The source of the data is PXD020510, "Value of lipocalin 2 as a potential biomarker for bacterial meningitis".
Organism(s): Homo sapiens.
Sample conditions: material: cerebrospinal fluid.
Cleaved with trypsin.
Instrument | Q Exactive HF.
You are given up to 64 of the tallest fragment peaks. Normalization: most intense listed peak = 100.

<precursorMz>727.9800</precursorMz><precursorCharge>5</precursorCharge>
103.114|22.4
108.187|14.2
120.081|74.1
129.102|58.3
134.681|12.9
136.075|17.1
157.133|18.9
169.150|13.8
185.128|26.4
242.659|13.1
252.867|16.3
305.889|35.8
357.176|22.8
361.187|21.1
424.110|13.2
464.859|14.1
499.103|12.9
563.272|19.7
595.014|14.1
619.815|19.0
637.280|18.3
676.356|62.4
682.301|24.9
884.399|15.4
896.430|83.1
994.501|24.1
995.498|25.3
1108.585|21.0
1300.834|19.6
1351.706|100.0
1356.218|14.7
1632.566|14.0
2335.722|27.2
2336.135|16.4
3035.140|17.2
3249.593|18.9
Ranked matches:
* SGNTFRPEVHLLPPPSEELALNELVTLTC[+119.0041]LAR, probability 35%
* something else, probability 65%
Labelled peaks:
103.114|22.4 [n/a]
108.187|14.2 [n/a]
120.081|74.1 [imm. F]
129.102|58.3 [n/a]
134.681|12.9 [n/a]
136.075|17.1 [n/a]
157.133|18.9 [int. LA-CO]
169.150|13.8 [n/a]
185.128|26.4 [int. LA]
242.659|13.1 [n/a]
252.867|16.3 [n/a]
305.889|35.8 [n/a]
357.176|22.8 [int. LNE]
361.187|21.1 [n/a]
424.110|13.2 [n/a]
464.859|14.1 [n/a]
499.103|12.9 [n/a]
563.272|19.7 [b10²⁺]
595.014|14.1 [n/a]
619.815|19.0 [b11²⁺]
637.280|18.3 [int. PPPSEE]
676.356|62.4 [b12²⁺]
682.301|24.9 [y5]
884.399|15.4 [n/a]
896.430|83.1 [y7]
994.501|24.1 [b18²⁺]
995.498|25.3 [y8]
1108.585|21.0 [y9]
1300.834|19.6 [n/a]
1351.706|100.0 [b12]
1356.218|14.7 [n/a]
1632.566|14.0 [n/a]
2335.722|27.2 [n/a]
2336.135|16.4 [n/a]
3035.140|17.2 [n/a]
3249.593|18.9 [n/a]